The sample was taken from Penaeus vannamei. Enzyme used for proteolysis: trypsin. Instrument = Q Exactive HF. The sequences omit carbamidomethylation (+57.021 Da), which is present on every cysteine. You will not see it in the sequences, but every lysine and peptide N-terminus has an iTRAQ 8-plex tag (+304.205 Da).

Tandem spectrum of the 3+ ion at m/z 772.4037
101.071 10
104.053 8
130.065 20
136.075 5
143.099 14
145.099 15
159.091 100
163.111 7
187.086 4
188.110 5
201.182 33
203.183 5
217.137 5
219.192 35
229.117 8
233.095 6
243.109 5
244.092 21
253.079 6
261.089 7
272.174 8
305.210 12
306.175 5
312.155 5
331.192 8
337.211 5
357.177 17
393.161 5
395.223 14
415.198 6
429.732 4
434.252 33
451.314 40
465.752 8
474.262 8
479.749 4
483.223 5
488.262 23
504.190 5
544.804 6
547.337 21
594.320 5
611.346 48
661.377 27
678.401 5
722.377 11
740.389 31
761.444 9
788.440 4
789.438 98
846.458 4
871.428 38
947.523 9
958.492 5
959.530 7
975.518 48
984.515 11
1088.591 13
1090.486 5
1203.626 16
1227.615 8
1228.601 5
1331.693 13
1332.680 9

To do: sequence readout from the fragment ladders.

Precursor m/z = 772.4037, charge = 3+, neutral mass = 2314.189 Da.

y ladder from the C-terminus, baseline water + proton = 19.018:
y1 451.314: +432.296 = K(+304.21)
y2 611.346: +160.032 = C(+57.02)
y3 740.389: +129.043 = E
y4 871.428: +131.039 = M
y5 984.515: +113.087 = L/I
y7 1227.615: +243.100 = possibly D + Q, or E + N, or G + W (order not shown)
From the end of the y ladder to the whole peptide (MH+): 1087.58 = a stretch of undetermined residues

We read the b series from the N-terminus, starting from a proton (1.007):
b1 434.252: +433.245 = E with the terminal +304.21
b2 547.337: +113.085 = L/I
b3 661.377: +114.040 = N
b4 789.438: +128.061 = Q
b5 975.518: +186.080 = W
b6 1088.591: +113.073 = L/I
b7 1203.626: +115.035 = D
b8 1331.693: +128.067 = Q

Spectrum assigned to ELNQWIDQLMECK (calc. 2314.191 Da). Note that the steps do not separate L from I.

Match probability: 99%
Explained peaks:
159.09	W immonium
789.44	b4
611.35	y2
975.52	b5
451.31	y1
871.43	y4
434.25	b1
740.39	y3
661.38	b3
547.34	b2
244.09	int DQ
357.18	int IDQ
1203.63	b7
1088.59	b6
1331.69	b8
305.21	whole tag
722.38	y3-H2O
984.52	y5
101.07	Q immonium
761.44	a4
947.52	a5
229.12	int ID
104.05	M immonium
1227.62	y7
261.09	int ME
415.20	int WID
233.10	int ME-CO
243.11	int NQ
594.32	y2-NH3
306.18	y2^2
958.49	b5-NH3